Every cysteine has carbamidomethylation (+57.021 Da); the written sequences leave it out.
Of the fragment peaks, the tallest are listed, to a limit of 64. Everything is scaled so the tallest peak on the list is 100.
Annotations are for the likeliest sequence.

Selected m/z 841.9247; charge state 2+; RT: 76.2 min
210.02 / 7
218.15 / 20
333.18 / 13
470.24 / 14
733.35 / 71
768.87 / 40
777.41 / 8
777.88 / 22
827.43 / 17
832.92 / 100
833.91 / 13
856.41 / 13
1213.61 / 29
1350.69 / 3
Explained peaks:
mz,ion
218.15,y2
333.18,y3
470.24,y4
856.41,y8
777.41,y15 2+
827.43,b8
1213.61,b12
1350.69,b13
733.35,b14 2+
768.87,b15 2+
832.92,precursor-H2O 2+
Peptide: ERSGNALVSLGEHDAK
Estimated confidence: 90%
Modifications: none
Elemental formula: C69H115N23O26
Precursor error: -2.1 ppm
Intensity explained: 89%
Bonds covered: 6 of 15
Protein: 33 kDa chaperonin (hslO, Q88R81)
Taxon: Pseudomonas putida
Precursor neutral mass: 1681.835 Da

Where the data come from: Sampled organism(s): Pseudomonas putida KT2440. Sample details: strain: PaW85 (KT2440 isogenic); material: whole cells; genotype: wild type; medium: M9 glucose + casamino acids; time: mid-log phase. Proteolytic enzyme: trypsin. Run on LTQ Orbitrap XL.